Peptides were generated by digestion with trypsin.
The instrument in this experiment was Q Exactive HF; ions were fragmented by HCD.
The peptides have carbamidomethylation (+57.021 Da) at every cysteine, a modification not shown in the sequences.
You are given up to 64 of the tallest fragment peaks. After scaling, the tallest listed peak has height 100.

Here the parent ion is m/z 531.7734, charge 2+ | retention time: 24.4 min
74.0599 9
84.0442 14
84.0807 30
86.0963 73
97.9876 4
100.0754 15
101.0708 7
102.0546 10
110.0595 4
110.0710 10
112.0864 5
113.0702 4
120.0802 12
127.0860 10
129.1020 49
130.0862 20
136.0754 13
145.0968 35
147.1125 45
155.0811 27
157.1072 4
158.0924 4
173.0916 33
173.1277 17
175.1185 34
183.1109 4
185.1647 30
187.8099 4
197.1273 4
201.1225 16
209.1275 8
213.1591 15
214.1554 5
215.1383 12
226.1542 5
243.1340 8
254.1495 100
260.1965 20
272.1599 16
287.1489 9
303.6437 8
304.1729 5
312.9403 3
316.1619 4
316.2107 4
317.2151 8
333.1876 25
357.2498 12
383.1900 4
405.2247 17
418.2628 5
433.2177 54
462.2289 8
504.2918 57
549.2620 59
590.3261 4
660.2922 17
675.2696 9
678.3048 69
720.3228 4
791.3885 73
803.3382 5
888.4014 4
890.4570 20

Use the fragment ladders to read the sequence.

From precursor m/z 531.7734 and charge 2+, the neutral mass comes to 1061.532 Da.

Reading the y ions from the C-terminus, with water plus a proton (19.018) as the start:
y1 175.1185: +156.1007 = R
y3 333.1876: +158.0691 = maybe A + S, or G + T; order not shown
y4 462.2289: +129.0413 = E
y5 549.2620: +87.0331 = S
y6 678.3048: +129.0428 = E
y7 791.3885: +113.0837 = L/I
y8 890.4570: +99.0685 = V
The gap from the last y ion to the whole peptide (MH+) is 172.08, which corresponds to maybe A + T; order not shown

b ions in order from the N-terminus, measured from a proton (1.007):
b2 173.0916: +172.0843 = maybe A + T; order not shown
b3 272.1599: +99.0683 = V

Putting the steps together: <172.0843>VLESE<158.0691>R. This is not a full sequence. Leu and Ile weigh the same, so both are written L.

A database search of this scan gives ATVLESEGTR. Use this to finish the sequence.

Gap 172.0843 -> AT (172.085)
Gap 158.0691 -> GT (158.069)
Total: 1061.535 Da calculated, 1061.532 Da from the precursor.

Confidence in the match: secure
What each peak is:
| m/z | ion |
|---|---|
| 175.1185 | y1 |
| 333.1876 | y3 |
| 462.2289 | y4 |
| 549.2620 | y5 |
| 678.3048 | y6 |
| 791.3885 | y7 |
| 890.4570 | y8 |
| 173.0916 | b2 |
| 272.1599 | b3 |
| 157.1072 | y1-H2O |
| 158.0924 | y1-NH3 |
| 316.1619 | y3-NH3 |
| 660.2922 | y6-H2O |
| 155.0811 | b2-H2O |
| 254.1495 | b3-H2O |
| 145.0968 | a2 |
| 173.1277 | int TV-CO |
| 183.1109 | int TV-H2O |
| 185.1647 | int VL-CO |
| 201.1225 | int TV |
| 213.1591 | int VL |
| 215.1383 | int LE-CO |
| 243.1340 | int LE |
| 74.0599 | imm. T |
| 84.0442 | imm. E-H2O |
| 86.0963 | imm. L/I |
| 102.0546 | imm. E |
| 112.0864 | imm. R-NH3 |